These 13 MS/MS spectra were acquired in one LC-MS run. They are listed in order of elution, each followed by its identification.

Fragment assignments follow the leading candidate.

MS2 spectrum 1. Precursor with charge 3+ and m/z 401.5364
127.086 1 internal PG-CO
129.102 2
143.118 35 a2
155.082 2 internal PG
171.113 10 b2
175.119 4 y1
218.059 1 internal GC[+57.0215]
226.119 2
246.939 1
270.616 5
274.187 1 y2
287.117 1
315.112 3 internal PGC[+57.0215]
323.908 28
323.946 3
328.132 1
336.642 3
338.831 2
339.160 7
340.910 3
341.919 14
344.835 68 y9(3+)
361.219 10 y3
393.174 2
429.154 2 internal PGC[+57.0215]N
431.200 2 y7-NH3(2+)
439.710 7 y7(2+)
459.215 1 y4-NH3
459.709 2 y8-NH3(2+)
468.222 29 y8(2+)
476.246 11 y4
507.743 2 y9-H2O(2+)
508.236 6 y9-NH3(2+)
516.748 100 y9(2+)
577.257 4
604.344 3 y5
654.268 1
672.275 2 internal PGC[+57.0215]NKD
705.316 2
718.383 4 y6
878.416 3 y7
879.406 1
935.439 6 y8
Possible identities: {"AVPGC[+57.0215]NKDSVR": "confident"}
Formula: C48H83N17O17S
Theoretical neutral mass: 1201.5874 Da
Error: +0.0 ppm

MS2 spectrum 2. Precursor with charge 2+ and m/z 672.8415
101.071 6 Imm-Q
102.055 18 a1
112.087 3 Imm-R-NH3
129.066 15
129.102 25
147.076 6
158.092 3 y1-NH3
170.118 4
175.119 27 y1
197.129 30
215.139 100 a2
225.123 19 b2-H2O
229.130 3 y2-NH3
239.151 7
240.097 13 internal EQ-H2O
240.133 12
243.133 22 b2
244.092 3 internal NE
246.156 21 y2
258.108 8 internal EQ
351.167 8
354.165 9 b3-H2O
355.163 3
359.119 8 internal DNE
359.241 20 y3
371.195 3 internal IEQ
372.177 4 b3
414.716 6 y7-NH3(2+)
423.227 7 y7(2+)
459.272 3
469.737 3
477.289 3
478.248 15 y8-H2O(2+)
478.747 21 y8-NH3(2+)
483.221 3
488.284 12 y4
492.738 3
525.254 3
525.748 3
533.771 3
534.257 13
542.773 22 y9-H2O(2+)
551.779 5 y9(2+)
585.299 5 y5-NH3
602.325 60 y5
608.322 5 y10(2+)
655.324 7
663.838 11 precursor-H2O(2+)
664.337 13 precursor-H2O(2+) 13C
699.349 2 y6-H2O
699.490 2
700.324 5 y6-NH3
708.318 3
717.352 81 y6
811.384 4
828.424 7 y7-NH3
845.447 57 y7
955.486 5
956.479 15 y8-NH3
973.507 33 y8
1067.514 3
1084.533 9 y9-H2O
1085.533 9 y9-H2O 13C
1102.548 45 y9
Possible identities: {"EIEQKDNEIAR": "confident"}
Formula: C55H93N17O22
Theoretical neutral mass: 1343.6681 Da
Error: +0.3 ppm

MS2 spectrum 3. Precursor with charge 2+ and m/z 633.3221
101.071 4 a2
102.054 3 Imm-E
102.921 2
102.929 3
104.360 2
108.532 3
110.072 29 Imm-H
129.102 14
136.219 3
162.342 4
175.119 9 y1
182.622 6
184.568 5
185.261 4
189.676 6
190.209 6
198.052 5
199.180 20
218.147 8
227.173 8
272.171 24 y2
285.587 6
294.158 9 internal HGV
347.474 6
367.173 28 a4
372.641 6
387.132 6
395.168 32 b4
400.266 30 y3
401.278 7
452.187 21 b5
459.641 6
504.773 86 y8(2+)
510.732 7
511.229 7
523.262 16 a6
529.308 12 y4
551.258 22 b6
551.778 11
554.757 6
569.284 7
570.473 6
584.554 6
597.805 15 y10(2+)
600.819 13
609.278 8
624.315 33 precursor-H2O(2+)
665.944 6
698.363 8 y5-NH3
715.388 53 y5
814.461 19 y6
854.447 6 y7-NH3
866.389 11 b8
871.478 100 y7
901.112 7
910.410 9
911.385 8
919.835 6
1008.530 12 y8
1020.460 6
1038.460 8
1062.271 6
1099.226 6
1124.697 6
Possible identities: {"AGEHGVWEKPR": "confident"}
Formula: C56H84N18O16
Theoretical neutral mass: 1264.6313 Da
Error: -1.3 ppm

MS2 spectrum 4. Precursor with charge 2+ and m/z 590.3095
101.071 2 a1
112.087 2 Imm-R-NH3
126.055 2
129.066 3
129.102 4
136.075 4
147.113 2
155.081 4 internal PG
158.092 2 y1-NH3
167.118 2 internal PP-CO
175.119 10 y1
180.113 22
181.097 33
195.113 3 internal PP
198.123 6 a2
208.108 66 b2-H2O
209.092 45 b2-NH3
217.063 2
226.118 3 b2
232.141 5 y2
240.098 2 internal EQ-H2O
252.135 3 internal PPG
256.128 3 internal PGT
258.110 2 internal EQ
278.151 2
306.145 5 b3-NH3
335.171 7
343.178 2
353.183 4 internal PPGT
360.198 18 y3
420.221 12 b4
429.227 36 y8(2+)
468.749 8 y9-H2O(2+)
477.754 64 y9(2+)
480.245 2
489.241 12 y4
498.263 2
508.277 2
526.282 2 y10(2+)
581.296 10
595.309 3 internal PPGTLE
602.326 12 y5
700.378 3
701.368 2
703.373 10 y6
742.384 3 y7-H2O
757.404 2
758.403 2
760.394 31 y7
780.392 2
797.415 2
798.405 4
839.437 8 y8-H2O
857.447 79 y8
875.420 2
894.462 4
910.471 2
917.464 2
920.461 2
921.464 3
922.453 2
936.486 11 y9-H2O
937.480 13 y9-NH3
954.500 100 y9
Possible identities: {"QPPPGTLEQGR": "confident"}
Formula: C50H82N16O17
Theoretical neutral mass: 1178.6044 Da
Error: +0.1 ppm

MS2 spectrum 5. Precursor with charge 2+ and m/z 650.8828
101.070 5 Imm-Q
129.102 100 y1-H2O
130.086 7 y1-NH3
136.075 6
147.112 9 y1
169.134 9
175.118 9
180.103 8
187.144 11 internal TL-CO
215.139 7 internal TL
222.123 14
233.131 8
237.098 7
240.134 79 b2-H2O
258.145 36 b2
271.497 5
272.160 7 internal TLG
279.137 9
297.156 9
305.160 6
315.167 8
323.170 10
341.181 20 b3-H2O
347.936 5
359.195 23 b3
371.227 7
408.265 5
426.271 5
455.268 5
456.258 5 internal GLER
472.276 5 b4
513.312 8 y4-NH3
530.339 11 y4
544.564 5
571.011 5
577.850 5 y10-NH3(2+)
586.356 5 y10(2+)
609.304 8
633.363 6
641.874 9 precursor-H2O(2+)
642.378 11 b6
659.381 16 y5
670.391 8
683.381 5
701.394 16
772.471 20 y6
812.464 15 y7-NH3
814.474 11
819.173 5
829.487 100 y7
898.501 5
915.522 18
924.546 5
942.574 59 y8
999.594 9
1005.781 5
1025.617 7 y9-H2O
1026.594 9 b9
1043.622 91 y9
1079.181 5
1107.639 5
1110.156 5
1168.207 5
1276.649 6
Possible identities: {"EKTLGLERVQK": "confident"}
Formula: C56H101N17O18
Theoretical neutral mass: 1299.7510 Da
Error: -0.0 ppm

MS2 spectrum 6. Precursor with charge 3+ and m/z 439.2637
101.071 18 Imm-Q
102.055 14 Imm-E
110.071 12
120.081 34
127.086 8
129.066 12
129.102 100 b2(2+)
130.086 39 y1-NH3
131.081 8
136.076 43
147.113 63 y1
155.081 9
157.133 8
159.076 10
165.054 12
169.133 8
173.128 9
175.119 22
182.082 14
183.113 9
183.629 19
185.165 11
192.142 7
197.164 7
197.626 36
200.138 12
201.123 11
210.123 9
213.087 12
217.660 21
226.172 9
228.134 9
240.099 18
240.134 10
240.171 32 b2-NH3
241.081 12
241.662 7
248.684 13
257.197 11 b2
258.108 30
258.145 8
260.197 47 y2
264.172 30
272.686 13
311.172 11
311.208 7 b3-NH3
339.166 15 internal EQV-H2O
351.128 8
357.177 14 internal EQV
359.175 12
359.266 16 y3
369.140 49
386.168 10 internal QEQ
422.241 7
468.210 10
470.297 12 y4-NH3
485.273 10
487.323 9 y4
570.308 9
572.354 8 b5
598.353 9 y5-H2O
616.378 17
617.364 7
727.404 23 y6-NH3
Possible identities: {"KKAMLQEQVLK": "confident"}
Formula: C58H106N16O16S
Theoretical neutral mass: 1314.7693 Da
Error: -0.1 ppm

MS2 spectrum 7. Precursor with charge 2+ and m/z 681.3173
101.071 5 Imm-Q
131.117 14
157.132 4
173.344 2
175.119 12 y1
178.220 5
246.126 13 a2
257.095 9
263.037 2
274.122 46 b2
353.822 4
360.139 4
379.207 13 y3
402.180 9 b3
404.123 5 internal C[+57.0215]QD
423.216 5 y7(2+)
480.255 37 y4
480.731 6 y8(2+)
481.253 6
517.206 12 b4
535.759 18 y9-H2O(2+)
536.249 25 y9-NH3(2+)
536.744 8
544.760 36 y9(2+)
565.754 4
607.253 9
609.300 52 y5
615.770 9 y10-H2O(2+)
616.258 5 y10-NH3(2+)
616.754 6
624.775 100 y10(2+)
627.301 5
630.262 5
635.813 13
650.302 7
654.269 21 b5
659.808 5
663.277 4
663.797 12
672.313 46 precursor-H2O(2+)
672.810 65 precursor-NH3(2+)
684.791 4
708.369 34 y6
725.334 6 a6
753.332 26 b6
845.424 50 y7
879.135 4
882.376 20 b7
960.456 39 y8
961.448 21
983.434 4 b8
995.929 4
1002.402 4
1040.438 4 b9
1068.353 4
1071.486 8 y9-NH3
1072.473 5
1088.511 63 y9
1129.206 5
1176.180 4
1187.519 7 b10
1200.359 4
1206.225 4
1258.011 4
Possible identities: {"LC[+57.0215]QDHVETGFR": "confident"}
Formula: C57H88N18O19S
Theoretical neutral mass: 1360.6194 Da
Error: +0.5 ppm

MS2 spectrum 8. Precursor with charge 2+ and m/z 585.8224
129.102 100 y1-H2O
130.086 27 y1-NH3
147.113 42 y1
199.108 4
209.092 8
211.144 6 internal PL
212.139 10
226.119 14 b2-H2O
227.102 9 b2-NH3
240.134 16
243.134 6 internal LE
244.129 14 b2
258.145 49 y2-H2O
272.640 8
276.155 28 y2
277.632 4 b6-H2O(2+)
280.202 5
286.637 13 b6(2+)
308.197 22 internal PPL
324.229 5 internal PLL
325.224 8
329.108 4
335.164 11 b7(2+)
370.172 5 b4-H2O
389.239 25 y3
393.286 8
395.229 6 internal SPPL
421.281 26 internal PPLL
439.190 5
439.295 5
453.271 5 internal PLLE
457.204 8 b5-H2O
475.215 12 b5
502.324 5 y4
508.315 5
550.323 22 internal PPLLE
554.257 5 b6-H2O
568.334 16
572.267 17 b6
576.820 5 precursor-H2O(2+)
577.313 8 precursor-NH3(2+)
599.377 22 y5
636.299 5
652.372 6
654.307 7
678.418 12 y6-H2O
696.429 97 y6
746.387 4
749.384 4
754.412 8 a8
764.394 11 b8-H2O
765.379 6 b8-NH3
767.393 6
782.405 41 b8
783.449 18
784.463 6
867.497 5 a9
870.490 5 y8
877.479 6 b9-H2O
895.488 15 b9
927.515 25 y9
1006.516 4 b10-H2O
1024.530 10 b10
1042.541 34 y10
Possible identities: {"KDGSSPPLLEK": "confident"}
Formula: C51H87N13O18
Theoretical neutral mass: 1169.6292 Da
Error: +0.9 ppm

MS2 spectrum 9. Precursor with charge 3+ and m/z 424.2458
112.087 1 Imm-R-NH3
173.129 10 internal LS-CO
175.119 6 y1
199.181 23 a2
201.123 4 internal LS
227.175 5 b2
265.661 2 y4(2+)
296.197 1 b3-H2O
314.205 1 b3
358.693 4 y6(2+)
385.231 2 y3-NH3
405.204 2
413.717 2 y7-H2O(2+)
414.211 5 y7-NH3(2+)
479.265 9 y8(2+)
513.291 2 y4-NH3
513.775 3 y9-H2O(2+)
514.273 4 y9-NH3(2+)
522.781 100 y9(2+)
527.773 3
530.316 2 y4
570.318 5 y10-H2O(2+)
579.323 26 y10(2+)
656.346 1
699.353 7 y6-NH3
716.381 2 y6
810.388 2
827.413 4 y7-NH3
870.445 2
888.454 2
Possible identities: {"LLSLQGEQARR": "confident"}
Formula: C53H95N19O17
Theoretical neutral mass: 1269.7153 Da
Error: +0.2 ppm

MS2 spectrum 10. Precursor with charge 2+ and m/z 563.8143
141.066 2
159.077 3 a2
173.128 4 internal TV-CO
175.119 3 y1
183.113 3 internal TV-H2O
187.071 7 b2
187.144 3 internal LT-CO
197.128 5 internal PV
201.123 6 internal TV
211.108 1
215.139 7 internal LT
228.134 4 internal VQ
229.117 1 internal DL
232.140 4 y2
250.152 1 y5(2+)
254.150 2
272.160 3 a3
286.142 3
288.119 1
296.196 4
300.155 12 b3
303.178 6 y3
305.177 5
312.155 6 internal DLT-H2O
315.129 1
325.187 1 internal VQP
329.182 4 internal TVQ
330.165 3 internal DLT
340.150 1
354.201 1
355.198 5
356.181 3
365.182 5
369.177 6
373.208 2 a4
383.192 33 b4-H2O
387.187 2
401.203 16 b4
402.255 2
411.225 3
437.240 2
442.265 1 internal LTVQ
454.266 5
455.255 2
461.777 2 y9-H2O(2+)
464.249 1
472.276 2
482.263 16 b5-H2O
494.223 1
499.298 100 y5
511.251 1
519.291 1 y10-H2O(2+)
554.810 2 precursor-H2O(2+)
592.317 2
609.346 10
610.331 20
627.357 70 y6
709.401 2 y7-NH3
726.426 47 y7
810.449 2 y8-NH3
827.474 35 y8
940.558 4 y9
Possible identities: {"ADLTVQPVAGR": "confident"}
Formula: C48H83N15O16
Theoretical neutral mass: 1125.6142 Da
Error: -0.2 ppm

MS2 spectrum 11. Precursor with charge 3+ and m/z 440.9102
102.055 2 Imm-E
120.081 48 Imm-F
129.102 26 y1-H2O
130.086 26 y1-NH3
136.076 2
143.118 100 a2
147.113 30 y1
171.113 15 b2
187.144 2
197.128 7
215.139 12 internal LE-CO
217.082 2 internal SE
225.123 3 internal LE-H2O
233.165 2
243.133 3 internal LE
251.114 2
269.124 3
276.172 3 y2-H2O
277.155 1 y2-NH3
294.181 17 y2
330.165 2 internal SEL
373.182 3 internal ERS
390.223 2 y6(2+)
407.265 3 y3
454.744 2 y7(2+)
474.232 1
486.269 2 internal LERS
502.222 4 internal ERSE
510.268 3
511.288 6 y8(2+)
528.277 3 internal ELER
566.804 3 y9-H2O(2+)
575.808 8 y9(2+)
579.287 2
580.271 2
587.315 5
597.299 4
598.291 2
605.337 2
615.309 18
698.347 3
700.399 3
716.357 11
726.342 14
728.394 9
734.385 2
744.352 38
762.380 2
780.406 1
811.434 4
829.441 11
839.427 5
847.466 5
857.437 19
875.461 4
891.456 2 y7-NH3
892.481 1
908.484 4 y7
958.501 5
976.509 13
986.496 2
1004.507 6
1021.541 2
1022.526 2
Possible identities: {"GLELERSELFK": "confident"}
Formula: C59H97N15O19
Theoretical neutral mass: 1319.7085 Da
Error: +0.2 ppm

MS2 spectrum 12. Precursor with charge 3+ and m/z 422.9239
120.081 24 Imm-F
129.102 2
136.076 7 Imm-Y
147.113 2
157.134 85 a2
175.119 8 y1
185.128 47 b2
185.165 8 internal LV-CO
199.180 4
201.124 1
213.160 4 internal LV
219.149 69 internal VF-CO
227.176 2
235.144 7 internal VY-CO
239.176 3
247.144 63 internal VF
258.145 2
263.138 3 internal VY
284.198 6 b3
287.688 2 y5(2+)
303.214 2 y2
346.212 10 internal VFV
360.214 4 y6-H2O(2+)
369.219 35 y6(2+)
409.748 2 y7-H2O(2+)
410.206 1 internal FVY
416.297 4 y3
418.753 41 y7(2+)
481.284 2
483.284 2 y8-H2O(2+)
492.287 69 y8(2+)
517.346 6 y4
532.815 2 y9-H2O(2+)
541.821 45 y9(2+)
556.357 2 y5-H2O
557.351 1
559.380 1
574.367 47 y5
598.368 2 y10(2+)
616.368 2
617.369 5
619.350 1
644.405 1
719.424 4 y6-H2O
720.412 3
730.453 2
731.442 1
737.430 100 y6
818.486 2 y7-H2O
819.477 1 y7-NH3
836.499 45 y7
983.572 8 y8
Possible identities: {"ALVFVYGTLKR": "confident"}
Formula: C61H99N15O14
Theoretical neutral mass: 1265.7496 Da
Error: +0.2 ppm

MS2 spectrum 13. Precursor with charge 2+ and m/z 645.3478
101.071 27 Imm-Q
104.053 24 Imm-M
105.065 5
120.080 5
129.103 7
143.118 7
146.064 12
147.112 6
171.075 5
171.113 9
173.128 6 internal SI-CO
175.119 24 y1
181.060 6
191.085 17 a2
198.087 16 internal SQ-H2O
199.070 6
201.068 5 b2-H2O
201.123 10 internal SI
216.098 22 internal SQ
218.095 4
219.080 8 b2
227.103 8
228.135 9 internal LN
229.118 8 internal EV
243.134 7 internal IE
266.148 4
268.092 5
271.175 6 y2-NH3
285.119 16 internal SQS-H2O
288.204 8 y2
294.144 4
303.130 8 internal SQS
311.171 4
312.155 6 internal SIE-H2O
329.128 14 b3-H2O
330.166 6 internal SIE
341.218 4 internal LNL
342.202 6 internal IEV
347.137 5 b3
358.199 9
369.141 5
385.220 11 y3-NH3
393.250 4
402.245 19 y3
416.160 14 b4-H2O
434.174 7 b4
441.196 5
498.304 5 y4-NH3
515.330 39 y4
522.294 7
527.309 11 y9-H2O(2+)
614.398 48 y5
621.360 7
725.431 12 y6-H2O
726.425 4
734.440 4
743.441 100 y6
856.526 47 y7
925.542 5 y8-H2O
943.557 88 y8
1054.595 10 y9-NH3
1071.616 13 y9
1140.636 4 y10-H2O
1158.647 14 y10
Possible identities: {"MSQSIEVLNLR": "confident"}
Formula: C54H96N16O18S
Theoretical neutral mass: 1288.6809 Da
Error: +0.1 ppm

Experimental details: Recorded for this sample: run type: standard. The data were collected using HCD fragmentation. No biological sample was used; the peptides were synthesised.